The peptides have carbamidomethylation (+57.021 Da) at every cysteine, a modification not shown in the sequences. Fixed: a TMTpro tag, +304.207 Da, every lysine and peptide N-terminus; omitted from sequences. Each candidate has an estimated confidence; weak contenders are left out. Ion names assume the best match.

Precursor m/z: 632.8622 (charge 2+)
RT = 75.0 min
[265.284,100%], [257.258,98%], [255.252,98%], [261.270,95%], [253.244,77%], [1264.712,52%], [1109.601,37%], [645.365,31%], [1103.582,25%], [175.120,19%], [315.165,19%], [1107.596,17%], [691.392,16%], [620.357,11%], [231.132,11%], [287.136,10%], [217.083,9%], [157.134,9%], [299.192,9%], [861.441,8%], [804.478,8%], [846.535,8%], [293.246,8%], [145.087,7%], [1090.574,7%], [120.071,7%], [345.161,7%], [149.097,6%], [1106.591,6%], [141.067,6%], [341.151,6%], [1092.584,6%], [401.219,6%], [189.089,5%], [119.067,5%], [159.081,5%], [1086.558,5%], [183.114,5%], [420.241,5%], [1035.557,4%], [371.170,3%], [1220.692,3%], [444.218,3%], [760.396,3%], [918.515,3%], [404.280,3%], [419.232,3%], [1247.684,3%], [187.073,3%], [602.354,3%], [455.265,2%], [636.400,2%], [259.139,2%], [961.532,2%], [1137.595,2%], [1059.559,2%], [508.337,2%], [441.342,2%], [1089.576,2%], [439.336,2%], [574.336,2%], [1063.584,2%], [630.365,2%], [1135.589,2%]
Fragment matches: y1 = 175.120; y5 = 574.336; y6 = 645.365; y7 = 760.396; y8 = 861.441; b1 = 404.280; b3 = 620.357; b4 = 691.392; b5 = 804.478; b6 = 918.515; y2-NH3 = 259.139; y4-NH3 = 444.218; b3-H2O = 602.354; precursor = 1264.712
Top hit: VTDALNATR (90%)
Modified residues: only the fixed ones
Intensity explained: 18%
Cleavages seen: 7 of 8
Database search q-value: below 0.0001
Neutral mass: 1263.710 Da
Residues the ladder does not order: A7-T8

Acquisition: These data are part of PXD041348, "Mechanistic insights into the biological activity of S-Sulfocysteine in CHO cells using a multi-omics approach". Source species: Cricetulus griseus. Sample conditions: run type: fraction series; strain: CHO-K1 GS; material: cells; extract: tryptic peptides, high pH reversed-phase fraction; fraction: fraction 3. The protease here was trypsin. Spectrometer: timsTOF Pro.